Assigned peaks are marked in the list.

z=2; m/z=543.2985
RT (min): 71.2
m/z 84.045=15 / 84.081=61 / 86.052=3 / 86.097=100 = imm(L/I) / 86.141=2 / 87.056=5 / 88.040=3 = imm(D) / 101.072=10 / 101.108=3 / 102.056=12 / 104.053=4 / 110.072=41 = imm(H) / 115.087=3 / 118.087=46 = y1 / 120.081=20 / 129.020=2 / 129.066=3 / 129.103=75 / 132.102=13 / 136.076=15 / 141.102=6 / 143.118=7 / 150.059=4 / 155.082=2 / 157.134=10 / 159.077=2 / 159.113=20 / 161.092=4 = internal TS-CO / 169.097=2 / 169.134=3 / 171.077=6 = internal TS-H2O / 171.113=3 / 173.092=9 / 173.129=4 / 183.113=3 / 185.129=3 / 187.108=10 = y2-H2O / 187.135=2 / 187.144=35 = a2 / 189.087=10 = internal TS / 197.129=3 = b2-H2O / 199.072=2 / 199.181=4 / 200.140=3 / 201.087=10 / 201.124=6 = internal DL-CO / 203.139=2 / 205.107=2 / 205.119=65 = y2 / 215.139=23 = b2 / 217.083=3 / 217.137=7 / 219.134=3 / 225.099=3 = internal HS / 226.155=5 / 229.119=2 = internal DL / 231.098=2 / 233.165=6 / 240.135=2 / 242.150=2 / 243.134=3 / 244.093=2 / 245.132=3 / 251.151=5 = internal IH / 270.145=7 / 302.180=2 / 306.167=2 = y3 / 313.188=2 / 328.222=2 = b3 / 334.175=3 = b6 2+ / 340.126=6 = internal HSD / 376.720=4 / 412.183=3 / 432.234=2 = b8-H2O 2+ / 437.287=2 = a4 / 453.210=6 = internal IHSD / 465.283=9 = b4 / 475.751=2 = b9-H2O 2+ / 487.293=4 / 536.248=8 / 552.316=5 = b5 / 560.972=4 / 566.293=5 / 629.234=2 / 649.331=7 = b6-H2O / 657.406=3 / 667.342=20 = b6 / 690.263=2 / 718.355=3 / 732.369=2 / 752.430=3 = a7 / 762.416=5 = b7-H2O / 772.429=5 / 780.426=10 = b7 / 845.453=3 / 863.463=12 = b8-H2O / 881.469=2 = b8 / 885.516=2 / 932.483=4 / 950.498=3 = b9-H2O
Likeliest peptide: TLIHSDLTSV (99%)
Chemical formula: C47H80N12O17; Calculated mass: 1084.5764 Da; Precursor mass error: +5.5 ppm; Share of listed intensity explained: 51%; Backbone bonds with an ion: 8 of 9; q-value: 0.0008; Source protein: Plexin-C1 (PLXNC1, O60486); Organism: Homo sapiens; Measured neutral mass: 1084.582 Da

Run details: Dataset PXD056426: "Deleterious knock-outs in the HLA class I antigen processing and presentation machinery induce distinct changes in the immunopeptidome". Derived from Homo sapiens. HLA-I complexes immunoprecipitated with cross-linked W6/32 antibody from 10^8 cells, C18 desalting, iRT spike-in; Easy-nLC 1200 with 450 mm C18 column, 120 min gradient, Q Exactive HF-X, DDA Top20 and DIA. Sample details: strain: HAP1; material: cultured cells; extract: HLA class I immunopeptides (W6/32 immunoprecipitation). Was there a digestion step? No, the peptides were measured without protease treatment. Fragmentation used: HCD.